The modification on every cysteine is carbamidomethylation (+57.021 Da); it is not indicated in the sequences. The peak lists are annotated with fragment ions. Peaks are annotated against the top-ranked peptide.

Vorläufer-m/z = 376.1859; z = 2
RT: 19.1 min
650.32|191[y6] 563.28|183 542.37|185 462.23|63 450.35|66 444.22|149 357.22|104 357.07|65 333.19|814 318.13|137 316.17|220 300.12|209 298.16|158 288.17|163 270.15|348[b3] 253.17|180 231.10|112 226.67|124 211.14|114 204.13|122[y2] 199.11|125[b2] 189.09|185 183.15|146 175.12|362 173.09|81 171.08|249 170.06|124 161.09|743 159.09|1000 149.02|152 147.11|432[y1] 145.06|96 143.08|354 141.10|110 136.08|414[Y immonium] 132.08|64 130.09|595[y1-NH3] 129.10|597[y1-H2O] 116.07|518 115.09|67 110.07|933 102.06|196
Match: TPAYDGK, 95%
Chemical formula: C33H50N8O12
Precursor mass error: +3.2 ppm
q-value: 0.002
From protein: Metallophosphoesterase 1 (MPPE1, A0A9L0RFP3)
Species: Equus caballus

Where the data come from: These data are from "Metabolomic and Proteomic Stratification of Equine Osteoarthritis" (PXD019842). Material from Equus caballus was analysed. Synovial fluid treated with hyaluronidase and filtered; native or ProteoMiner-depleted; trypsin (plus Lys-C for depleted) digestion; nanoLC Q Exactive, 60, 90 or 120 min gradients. Experimental condition: material: synovial fluid; extract: native (no depletion). The protease used was trypsin. Instrument = Q Exactive.